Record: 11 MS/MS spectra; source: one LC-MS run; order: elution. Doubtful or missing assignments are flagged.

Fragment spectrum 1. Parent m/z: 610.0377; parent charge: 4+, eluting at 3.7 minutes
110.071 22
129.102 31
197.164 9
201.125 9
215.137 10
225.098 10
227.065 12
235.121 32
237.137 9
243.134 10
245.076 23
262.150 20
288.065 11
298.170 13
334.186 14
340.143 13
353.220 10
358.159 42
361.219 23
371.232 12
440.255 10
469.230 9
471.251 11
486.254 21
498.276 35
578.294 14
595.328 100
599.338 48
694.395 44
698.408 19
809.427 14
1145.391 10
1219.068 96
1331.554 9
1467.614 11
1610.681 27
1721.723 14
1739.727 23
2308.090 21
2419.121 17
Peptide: KLEDIVPSSHNC[Glutathione]DVPHVSR
P(correct): 0.85
Chemical formula: C100H161N31O36S2 | Calculated monoisotopic mass: 2436.1162 Da | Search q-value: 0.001
Marked peaks: 110.071: Imm-H | 215.137: int LE-CO | 225.098: int SH | 227.065: int ED-H2O | 235.121: b4-NH3++ | 237.137: int HV | 243.134: int LE | 245.076: int ED | 262.150: y2 | 298.170: y5++ | 334.186: int VPH | 353.220: b3-H2O | 358.159: int LED | 361.219: y3 | 371.232: b3 | 469.230: b4-NH3 | 486.254: b4 | 498.276: y4 | 578.294: y5-NH3 | 595.328: y5 | 599.338: b5 | 694.395: y6 | 698.408: b6 | 809.427: y7 | 1219.068: p++ | 1331.554: y9 | 1610.681: b12-H2O | 1721.723: y13-H2O | 1739.727: y13

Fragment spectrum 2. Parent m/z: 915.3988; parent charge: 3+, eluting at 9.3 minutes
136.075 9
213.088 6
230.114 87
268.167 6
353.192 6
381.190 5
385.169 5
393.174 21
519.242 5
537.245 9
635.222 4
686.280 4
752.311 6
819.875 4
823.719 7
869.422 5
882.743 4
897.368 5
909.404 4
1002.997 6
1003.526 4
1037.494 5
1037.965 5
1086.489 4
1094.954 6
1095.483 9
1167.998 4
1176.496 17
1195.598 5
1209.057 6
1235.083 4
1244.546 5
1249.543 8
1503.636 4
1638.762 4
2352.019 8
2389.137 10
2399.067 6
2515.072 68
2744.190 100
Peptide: TAAHSS[Phospho]PPRGPSYNPSTGGTANYYPN
P(correct): 0.60
Not ruled out: TAAHS[Phospho]SPPRGPSYNPSTGGTANYYPN (0.20)
Marked peaks (first sequence): 136.075: Imm-Y | 213.088: y2-NH3 | 230.114: y2 | 353.192: a4 | 381.190: b4 | 393.174: y3 | 537.245: b6-H3PO4 | 635.222: b6 | 752.311: b14++ | 882.743: p-H3PO4+++ | 909.404: p-H2O+++ | 1037.965: b21++ | 1094.954: b22++ | 1167.998: b23-NH3++ | 1176.496: b23++ | 1209.057: b24-H3PO4++ | 1249.543: b24-NH3++ | 1503.636: b14 | 2352.019: b23 | 2515.072: b24 | 2744.190: p

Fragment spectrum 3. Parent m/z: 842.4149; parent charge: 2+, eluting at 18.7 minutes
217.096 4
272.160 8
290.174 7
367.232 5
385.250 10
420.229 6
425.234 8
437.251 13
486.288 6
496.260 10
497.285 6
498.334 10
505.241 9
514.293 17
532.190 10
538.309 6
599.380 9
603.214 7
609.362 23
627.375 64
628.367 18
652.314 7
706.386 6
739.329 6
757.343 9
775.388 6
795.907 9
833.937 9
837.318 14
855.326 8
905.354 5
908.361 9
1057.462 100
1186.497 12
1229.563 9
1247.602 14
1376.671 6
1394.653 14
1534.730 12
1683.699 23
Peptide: LASILEPSS[Phospho]PTAFSAL
P(correct): 0.85
Not ruled out: LASILEPS[Phospho]SPTAFSAL (0.05)
Chemical formula: C73H119N16O27P | Calculated monoisotopic mass: 1682.8168 Da
Marked peaks (first sequence): 272.160: b3 | 290.174: y3 | 367.232: b4-H2O | 385.250: b4 | 437.251: y4 | 498.334: b5 | 599.380: a6 | 609.362: b6-H2O | 627.375: b6 | 706.386: y7 | 775.388: y8-H3PO4 | 1057.462: y10 | 1186.497: y11 | 1229.563: b12-H2O | 1247.602: b12 | 1376.671: b13-H2O | 1394.653: b13 | 1534.730: b15-H2O

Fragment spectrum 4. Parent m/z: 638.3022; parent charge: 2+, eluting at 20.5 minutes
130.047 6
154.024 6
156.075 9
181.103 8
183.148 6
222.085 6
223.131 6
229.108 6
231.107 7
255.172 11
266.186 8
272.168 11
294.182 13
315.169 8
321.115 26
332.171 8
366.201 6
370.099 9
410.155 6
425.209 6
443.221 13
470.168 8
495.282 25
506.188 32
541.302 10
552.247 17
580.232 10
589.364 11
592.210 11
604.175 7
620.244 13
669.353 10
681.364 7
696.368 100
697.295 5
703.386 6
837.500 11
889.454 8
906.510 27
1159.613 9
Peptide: S[Phospho]TTPIPGVSSLH
P(correct): 0.20
Not ruled out: STT[Phospho]PIPGVSSLH (0.15); ST[Phospho]TPIPGVSSLH (0.10)
Marked peaks (first sequence): 156.075: y1 | 370.099: b3 | 425.209: y4-H2O | 443.221: y4 | 580.232: b5 | 696.368: y7 | 906.510: y9

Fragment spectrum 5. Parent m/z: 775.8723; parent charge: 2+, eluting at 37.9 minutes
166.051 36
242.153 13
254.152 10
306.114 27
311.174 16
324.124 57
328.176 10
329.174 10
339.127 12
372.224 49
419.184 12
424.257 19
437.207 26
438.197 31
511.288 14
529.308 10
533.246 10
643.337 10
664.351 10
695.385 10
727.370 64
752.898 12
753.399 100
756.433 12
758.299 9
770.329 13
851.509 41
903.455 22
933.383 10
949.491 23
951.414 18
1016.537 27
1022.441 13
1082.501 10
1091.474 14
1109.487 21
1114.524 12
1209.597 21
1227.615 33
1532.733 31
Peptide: AVASISAGNDDLIGTM[Oxidation]
P(correct): 0.90
Chemical formula: C63H107N17O26S | Calculated monoisotopic mass: 1549.7294 Da | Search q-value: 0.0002
Marked peaks: 166.051: y1 | 242.153: b3 | 306.114: y3-H2O | 311.174: b4-H2O | 324.124: y3 | 424.257: b5-H2O | 437.207: y4 | 511.288: b6-H2O | 529.308: b6 | 753.399: b9-H2O | 933.383: y9-H2O | 951.414: y9 | 1022.441: y10 | 1091.474: y11-H2O | 1109.487: y11 | 1114.524: b12 | 1209.597: b13-H2O | 1227.615: b13

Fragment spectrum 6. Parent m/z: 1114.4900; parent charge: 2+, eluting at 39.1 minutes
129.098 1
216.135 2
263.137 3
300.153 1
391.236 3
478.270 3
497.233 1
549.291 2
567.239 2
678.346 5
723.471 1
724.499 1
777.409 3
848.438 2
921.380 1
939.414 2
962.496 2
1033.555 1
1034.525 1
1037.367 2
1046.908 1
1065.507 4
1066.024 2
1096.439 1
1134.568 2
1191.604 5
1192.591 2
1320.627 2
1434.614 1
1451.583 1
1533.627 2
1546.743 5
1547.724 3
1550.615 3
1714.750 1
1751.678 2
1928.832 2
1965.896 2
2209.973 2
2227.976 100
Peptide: EAVTNS[Phospho]PEEGTANAVEASKPF
P(correct): 0.85
Not ruled out: EAVT[Phospho]NSPEEGTANAVEASKPF (0.10)
Chemical formula: C91H143N24O39P | Calculated monoisotopic mass: 2226.9682 Da
Marked peaks (first sequence): 263.137: y2 | 300.153: b3 | 391.236: y3 | 478.270: y4 | 497.233: b5-H2O | 678.346: y6 | 777.409: y7 | 848.438: y8 | 939.414: b9-H3PO4 | 962.496: y9 | 1037.367: b9 | 1065.507: p-H3PO4++ | 1134.568: y11 | 1191.604: y12 | 1320.627: y13 | 1451.583: b14 | 1533.627: b15-NH3 | 1546.743: y15 | 1550.615: b15 | 1928.832: y18 | 2227.976: p

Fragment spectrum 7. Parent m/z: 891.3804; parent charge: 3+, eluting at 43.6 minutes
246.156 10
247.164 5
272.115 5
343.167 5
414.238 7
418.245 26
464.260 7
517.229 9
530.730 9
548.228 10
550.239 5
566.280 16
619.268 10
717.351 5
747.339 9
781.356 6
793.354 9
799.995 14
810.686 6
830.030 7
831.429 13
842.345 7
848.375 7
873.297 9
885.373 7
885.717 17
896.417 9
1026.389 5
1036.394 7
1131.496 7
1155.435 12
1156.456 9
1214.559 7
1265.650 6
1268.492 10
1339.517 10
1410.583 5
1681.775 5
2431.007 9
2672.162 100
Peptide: NATNM[Oxidation]TDQVSALAAIC[Glutathione]QNSGDAR
P(correct): 0.40
Marked peaks: 246.156: y2 | 343.167: y3-H2O | 619.268: y6 | 747.339: y7 | 885.373: p-H2O+++ | 885.717: p-NH3+++ | 1131.496: b11-H2O | 1155.435: y8 | 1268.492: y9 | 1339.517: y10 | 1410.583: y11

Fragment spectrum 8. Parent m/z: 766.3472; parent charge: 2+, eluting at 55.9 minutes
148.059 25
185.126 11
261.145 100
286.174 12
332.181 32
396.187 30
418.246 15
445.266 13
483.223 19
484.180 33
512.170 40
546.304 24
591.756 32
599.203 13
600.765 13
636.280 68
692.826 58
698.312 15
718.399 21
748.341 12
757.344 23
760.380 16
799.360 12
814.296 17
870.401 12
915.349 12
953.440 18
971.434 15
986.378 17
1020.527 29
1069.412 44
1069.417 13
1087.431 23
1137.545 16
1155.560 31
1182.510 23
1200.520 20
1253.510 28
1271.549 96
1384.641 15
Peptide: S[Phospho]SSGLSSQTATLALE
P(correct): 0.40
Not ruled out: SSS[Phospho]GLSSQTATLALE (0.35); SS[Phospho]SGLSSQTATLALE (0.20); SSSGLS[Phospho]SQTATLALE (0.05)
Marked peaks (first sequence): 148.059: y1 | 261.145: y2 | 286.174: int ATL | 332.181: y3 | 445.266: y4 | 484.180: a5 | 512.170: b5 | 546.304: y5 | 599.203: b6 | 718.399: y7 | 757.344: p-H2O++ | 814.296: b8 | 915.349: b9 | 986.378: b10 | 1020.527: y10 | 1069.417: b11-H2O | 1087.431: b11 | 1182.510: b12-H2O | 1200.520: b12 | 1271.549: b13 | 1384.641: b14

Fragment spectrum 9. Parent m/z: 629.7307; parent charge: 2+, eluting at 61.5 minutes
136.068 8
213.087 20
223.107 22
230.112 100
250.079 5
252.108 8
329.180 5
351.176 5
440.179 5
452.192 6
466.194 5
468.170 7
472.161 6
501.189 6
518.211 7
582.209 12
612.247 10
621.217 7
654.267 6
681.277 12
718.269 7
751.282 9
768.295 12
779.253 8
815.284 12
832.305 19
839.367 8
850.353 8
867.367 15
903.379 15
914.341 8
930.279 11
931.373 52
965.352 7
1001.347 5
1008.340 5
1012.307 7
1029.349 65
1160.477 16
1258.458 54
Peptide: S[Phospho]YSNM[Oxidation]HNVPN
P(correct): 0.40
Not ruled out: SYS[Phospho]NM[Oxidation]HNVPN (0.25)
Marked peaks (first sequence): 213.087: y2-NH3 | 230.112: y2 | 252.108: int HN | 329.180: y3 | 351.176: int HNV | 466.194: b8-H3PO4++ | 621.217: p-NH3++ | 718.269: b6-H3PO4 | 832.305: b7-H3PO4 | 930.279: b7 | 931.373: b8-H3PO4 | 965.352: b8-CH4SO | 1012.307: b8-NH3 | 1029.349: b8 | 1258.458: p

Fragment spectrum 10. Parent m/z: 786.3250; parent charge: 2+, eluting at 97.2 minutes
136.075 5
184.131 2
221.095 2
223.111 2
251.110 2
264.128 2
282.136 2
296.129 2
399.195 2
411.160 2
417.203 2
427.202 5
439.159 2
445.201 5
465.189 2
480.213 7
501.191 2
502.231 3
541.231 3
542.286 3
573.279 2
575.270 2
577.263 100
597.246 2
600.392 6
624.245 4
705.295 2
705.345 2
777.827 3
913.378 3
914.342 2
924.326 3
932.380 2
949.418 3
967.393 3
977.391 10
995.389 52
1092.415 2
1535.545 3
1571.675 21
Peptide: M[Oxidation]YQGGAGGEGAPPSYGG
P(correct): 0.90
Chemical formula: C66H94N18O25S | Calculated monoisotopic mass: 1570.6358 Da | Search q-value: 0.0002
Marked peaks: 136.075: Imm-Y | 296.129: y3 | 439.159: b3 | 480.213: y5 | 502.231: int PPSYG | 577.263: y6 | 624.245: b6 | 777.827: p-NH3++ | 967.393: a11 | 977.391: b11-H2O | 995.389: b11

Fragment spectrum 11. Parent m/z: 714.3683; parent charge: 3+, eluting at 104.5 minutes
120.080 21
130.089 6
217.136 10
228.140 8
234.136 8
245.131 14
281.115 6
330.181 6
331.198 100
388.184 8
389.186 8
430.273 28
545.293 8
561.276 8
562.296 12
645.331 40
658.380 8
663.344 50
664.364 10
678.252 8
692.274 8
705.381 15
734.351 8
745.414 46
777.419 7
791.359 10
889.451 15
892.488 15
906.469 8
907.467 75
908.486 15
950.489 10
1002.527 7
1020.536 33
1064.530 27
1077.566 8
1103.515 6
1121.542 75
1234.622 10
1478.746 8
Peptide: KQTGFTPFIGN[Deamidated]GFSLDVPSK
P(correct): 0.85
Chemical formula: C99H149N23O30 | Calculated monoisotopic mass: 2140.0841 Da | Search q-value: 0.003
Marked peaks: 120.080: b2-H2O++ | 331.198: y3 | 430.273: y4 | 545.293: y5 | 561.276: y11++ | 562.296: b5 | 645.331: b6-H2O | 658.380: y6 | 663.344: b6 | 745.414: y7 | 889.451: b8-H2O | 892.488: y8 | 907.467: b8 | 1002.527: b9-H2O | 1020.536: b9 | 1064.530: y10 | 1077.566: b10 | 1103.515: y11-H2O | 1121.542: y11 | 1234.622: y12 | 1478.746: y14

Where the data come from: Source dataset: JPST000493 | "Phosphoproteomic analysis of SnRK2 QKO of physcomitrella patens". The study looks for phosphoproteins that act downstream of SnRK2 protein kinases in abscisic acid (ABA) signalling in the moss Physcomitrella patens. Phosphoproteomes of a SnRK2 quadruple knockout mutant were measured by label-free LC-MS/MS, presumably alongside wild type. Conditions of this sample: organism: Physcomitrella patens. The digesting enzyme was trypsin. The mass spectrometer used for acquisition was TripleTOF 5600.